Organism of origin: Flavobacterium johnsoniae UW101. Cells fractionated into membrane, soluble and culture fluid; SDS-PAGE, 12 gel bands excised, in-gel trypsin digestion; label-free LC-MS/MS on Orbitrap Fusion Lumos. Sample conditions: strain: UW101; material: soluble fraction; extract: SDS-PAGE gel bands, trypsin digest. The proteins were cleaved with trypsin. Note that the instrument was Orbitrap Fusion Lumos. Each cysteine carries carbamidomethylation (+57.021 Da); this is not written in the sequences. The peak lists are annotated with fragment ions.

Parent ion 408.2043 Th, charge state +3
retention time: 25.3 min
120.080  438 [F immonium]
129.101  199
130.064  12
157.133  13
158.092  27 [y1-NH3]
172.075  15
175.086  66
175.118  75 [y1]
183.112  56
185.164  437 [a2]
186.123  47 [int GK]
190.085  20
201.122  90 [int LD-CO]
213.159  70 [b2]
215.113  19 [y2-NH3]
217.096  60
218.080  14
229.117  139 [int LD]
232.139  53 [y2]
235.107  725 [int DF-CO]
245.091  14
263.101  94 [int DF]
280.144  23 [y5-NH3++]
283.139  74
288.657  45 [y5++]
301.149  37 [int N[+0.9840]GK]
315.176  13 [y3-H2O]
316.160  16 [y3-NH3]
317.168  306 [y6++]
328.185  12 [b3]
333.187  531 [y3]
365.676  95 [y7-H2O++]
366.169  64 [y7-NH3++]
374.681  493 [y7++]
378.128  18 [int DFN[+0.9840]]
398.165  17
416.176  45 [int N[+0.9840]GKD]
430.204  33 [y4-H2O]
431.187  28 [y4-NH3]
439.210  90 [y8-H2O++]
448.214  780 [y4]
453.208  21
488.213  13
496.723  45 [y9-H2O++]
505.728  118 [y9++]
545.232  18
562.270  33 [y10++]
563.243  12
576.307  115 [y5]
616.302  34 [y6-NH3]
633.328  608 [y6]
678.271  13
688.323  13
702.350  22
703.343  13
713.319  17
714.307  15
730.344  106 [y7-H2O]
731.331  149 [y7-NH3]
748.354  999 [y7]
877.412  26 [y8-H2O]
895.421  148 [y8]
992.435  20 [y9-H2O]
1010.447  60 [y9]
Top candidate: VLDFN[+0.9840]GKDTGR [secure, 99%]
Mods: deamidation on N5
Molecular formula: C52H83N15O19
Monoisotopic mass: 1221.5990 Da
Intensity explained: 91%
Bond coverage: 10 of 10
Protein's organism: Flavobacterium johnsoniae